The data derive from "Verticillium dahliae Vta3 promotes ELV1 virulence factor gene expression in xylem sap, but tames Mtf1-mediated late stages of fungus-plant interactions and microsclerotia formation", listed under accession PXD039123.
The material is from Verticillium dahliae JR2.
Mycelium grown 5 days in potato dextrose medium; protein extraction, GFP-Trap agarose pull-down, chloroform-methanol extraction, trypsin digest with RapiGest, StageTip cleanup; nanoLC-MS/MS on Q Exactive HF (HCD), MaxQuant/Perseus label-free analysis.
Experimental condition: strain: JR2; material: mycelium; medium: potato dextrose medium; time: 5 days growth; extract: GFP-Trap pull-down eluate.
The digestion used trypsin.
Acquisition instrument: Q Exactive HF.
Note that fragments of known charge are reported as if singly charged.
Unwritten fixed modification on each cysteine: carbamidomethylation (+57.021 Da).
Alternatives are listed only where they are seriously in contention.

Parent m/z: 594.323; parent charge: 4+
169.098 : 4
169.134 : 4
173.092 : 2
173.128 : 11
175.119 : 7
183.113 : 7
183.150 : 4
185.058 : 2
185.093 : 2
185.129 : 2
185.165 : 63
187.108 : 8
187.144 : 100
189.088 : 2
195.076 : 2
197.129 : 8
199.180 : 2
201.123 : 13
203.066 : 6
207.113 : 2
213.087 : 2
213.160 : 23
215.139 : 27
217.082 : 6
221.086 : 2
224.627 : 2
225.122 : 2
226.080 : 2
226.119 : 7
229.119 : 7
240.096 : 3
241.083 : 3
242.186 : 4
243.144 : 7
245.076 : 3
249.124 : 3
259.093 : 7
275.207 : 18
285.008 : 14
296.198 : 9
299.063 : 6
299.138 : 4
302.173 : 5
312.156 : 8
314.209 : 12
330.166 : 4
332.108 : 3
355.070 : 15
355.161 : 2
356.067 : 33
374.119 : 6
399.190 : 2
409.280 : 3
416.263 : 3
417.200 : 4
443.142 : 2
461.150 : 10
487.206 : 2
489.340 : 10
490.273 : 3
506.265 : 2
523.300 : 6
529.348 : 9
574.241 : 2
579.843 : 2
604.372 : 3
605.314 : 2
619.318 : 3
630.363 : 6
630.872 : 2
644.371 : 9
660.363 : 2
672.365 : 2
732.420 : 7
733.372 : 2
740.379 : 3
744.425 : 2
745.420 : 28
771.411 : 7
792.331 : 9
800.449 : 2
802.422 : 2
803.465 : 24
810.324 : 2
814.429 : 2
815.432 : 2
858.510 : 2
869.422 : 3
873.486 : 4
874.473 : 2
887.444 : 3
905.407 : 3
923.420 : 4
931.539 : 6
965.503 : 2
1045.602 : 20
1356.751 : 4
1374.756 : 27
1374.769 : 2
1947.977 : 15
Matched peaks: 275.207 -> y2; 489.340 -> y4; 604.372 -> y5; 732.420 -> y6; 803.465 -> y7; 931.539 -> y8; 1045.602 -> y9; 523.300 -> y9^2+; 579.843 -> y10^2+; 630.363 -> y11^2+; 1374.756 -> y12; 744.425 -> y13^2+; 1947.977 -> y17; 213.160 -> b2; 314.209 -> b3; 887.444 -> b8; 1356.751 -> y12-H2O; 800.449 -> y14-NH3^2+; 965.503 -> y17-H2O^2+; 296.198 -> b3-H2O; 409.280 -> b4-H2O; 740.379 -> b7-H2O; 869.422 -> b8-H2O; 185.165 -> a2; 302.173 -> internal TLS; 312.156 -> internal IDT-H2O; 330.166 -> internal IDT; 332.108 -> internal SDE; 374.119 -> internal DEE; 417.200 -> internal TLSD; 461.150 -> internal SDEE; 487.206 -> internal DEEI
Suggested sequence: LVTLSDEEIDTINKAQDTIKK
Probability correct: 99%
Not ruled out: -
PTMs: none
Formula: C102H176N26O38
Matched intensity: 40%
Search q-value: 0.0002